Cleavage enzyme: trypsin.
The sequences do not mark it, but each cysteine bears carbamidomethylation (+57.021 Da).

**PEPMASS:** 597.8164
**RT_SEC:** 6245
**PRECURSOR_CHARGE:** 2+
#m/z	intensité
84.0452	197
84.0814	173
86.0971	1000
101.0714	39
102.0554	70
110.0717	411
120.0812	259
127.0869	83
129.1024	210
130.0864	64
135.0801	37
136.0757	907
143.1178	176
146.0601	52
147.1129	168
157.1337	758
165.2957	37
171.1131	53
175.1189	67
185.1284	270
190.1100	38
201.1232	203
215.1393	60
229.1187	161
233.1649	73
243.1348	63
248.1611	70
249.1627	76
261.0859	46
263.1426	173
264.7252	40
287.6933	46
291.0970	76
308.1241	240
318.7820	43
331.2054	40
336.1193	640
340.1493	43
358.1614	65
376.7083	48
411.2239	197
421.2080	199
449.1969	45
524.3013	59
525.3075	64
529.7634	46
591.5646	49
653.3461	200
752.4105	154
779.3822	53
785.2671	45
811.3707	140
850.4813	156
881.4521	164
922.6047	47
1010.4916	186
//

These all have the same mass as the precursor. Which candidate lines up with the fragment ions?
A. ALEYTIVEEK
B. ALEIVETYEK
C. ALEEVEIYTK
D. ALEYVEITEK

The peptide is ALEEVEIYTK (C). Matching the b and y ions to the spectrum gives 4 for A, 4 for B, 10 for C and 4 for D.

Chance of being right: 99%
Assignments: 84.0814 immonium K-NH3; 86.0971 immonium L/I; 102.0554 immonium E; 129.1024 y1-H2O; 130.0864 y1-NH3; 136.0757 immonium Y; 147.1129 y1; 157.1337 a2; 185.1284 b2; 248.1611 y2; 376.7083 y6++; 411.2239 y3; 524.3013 y4; 653.3461 y5; 752.4105 y6; 881.4521 y7; 1010.4916 y8